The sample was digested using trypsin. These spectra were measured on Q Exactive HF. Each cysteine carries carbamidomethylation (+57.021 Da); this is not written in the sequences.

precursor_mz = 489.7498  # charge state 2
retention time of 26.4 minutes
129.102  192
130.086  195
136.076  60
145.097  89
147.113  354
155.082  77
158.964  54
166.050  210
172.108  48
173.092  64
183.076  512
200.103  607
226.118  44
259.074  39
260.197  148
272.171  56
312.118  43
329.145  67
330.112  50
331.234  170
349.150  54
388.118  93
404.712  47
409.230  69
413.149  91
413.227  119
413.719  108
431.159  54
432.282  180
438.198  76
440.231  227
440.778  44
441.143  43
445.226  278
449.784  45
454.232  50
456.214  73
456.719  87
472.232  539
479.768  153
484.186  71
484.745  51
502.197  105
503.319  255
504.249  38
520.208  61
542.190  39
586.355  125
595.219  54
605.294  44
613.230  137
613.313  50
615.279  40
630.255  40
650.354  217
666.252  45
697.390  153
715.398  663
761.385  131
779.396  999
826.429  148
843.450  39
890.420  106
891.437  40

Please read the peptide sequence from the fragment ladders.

Converting the precursor at m/z 489.7498 (2+) to neutral mass gives 977.485 Da.

Series: y; read from: C-terminus; start: water plus a proton (19.018):
y1 147.113: +128.095 = K
y2 260.197: +113.084 = L/I
y3 331.234: +71.037 = A
y4 432.282: +101.048 = T
y5 503.319: +71.037 = A
y6 650.354: +147.035 = M(+15.99)
y7 779.396: +129.042 = E
Last y ion to whole peptide (MH+): 199.10 = maybe A + Q; order not shown

From the N-terminus, the b series, with one proton (1.007) as its origin:
b2 200.103: +199.096 = maybe A + Q; order not shown
b3 329.145: +129.042 = E

The steps fix [gap 199.096]EM[+15.9949]ATALK, where a mass stands for residues that they leave open. Read L as L or I.

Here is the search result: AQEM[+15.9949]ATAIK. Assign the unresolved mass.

199.096: AQ, 199.096 by calculation
The peptide's calculated mass is 977.485 Da.

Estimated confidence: 0.99
Peaks accounted for: y1-H2O (129.102) | y1-NH3 (130.086) | AT-CO internal (145.097) | y1 (147.113) | AT-H2O internal (155.082) | a2 (172.108) | AT internal (173.092) | b2-NH3 (183.076) | b2 (200.103) | y2 (260.197) | b3-NH3 (312.118) | b3 (329.145) | y3 (331.234) | y4 (432.282) | y8-H2O^2 (445.226) | y8^2 (454.232) | y5 (503.319) | y6-CH4SO (586.355) | b6-H2O (630.255) | y6 (650.354) | y7-CH4SO (715.398) | y7-H2O (761.385) | y7 (779.396) | y8-NH3 (890.420)